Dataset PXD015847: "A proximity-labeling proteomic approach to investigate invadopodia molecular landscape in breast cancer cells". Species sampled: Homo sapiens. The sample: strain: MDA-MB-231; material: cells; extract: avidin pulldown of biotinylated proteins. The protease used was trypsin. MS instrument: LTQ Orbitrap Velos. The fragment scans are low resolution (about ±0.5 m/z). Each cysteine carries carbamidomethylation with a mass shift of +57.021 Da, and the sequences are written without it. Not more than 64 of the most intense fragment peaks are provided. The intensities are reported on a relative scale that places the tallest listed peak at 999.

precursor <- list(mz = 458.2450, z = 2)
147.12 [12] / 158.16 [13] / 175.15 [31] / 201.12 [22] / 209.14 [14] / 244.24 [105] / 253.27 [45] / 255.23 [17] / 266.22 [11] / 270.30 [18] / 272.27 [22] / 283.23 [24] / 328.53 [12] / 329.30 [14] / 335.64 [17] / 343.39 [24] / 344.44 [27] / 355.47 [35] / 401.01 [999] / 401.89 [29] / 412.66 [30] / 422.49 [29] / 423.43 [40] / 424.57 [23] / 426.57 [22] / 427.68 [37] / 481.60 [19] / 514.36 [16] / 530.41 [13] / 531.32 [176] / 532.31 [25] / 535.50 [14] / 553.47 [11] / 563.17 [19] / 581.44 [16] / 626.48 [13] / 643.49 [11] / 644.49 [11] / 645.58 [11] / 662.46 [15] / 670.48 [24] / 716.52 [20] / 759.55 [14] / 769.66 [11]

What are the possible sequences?
RNMIEPR
Estimated confidence: very strong, 99%

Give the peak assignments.
y1 (175.15), y2 (272.27), y3 (401.01), b2-H2O (253.27), y3 13C (401.89)

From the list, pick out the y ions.
y1, y2 and y3.

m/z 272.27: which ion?
m/z 272.27 = y2; the last 2 residues (PR), charge 1+.

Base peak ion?
m/z 401.01 is due to y3, that is, the last 3 residues (EPR), charge 1+.

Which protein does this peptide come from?
Ribosome biogenesis protein NOP53 (NOP53, Q9NZM5), residues 448 to 454.